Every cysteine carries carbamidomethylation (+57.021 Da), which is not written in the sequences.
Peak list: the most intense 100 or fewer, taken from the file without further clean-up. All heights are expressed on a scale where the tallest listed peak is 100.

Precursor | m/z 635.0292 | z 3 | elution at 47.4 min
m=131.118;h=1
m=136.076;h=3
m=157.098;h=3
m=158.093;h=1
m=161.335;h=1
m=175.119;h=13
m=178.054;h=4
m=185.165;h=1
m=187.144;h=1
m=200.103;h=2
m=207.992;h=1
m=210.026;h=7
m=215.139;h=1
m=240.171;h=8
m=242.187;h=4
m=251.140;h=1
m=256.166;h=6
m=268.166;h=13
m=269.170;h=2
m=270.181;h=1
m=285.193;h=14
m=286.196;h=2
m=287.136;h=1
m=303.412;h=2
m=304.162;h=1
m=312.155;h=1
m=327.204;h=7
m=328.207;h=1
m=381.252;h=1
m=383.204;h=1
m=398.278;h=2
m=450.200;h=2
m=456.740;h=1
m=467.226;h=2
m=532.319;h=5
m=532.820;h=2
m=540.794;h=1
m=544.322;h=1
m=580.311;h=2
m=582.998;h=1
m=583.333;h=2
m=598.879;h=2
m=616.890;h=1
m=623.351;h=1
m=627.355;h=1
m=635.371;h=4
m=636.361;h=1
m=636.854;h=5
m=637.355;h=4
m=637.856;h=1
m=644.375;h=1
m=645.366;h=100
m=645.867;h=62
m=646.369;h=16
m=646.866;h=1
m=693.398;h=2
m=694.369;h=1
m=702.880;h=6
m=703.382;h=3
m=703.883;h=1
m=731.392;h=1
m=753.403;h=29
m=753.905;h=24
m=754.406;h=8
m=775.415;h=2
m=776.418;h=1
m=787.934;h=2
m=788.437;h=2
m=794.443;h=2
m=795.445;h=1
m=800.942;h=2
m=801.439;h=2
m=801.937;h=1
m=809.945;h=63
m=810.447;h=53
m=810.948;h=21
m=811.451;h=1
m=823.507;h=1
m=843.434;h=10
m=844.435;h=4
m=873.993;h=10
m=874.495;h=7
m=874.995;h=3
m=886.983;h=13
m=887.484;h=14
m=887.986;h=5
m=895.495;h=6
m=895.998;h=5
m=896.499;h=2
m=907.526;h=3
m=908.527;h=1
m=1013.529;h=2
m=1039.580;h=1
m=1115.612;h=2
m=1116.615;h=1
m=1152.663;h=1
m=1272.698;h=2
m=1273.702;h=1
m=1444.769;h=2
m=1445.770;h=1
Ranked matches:
- IK[+43.0058]ITDPERLTLLYER	fair
- [+43.0058]-IKITDPERLTLLYER	speculative
The doubt is over which residue is modified.
Protein's organism: Candidatus Nitrospira
Neutral mass: 1902.066 Da
Ion assignments for the leading candidate: 136.076 = imm(Y), 158.093 = y1-NH3, 175.119 = y1, 187.144 = int. IT-CO, 215.139 = int. IT, 268.166 = b2-NH3, 269.170 = b2-NH3 iso1, 285.193 = b2, 286.196 = b2 iso1, 287.136 = y2-NH3, 304.162 = y2, 381.252 = b3-NH3, 383.204 = int. PER, 398.278 = b3, 450.200 = y3-NH3, 467.226 = y3, 532.319 = y8++, 532.820 = y8++ iso1, 580.311 = y4, 636.854 = y10-NH3++, 637.355 = y10-NH3++ iso1, 637.856 = y10-NH3++ iso2, 645.366 = y10++, 645.867 = y10++ iso1, 646.369 = y10++ iso2, 646.866 = y10++ iso3, 693.398 = y5, 702.880 = y11++, 703.382 = y11++ iso1, 703.883 = y11++ iso2, 753.403 = y12++, 753.905 = y12++ iso1, 754.406 = y12++ iso2, 794.443 = y6, 795.445 = y6 iso1, 800.942 = y13-H2O++, 801.439 = y13-NH3++, 801.937 = y13-NH3++ iso1, 809.945 = y13++, 810.447 = y13++ iso1, 810.948 = y13++ iso2, 811.451 = y13++ iso3, 886.983 = y14-NH3++, 887.484 = y14-NH3++ iso1, 887.986 = y14-NH3++ iso2, 895.495 = y14++, 895.998 = y14++ iso1, 896.499 = y14++ iso2, 907.526 = y7, 908.527 = y7 iso1, 1272.698 = y10-NH3, 1273.702 = y10-NH3 iso1

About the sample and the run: The sample derives from Candidatus Nitrospira inopinata. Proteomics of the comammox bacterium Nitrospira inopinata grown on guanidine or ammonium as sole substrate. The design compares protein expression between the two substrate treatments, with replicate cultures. Digestion enzyme: trypsin. MS2 spectra: HCD, acquired on Q Exactive HF.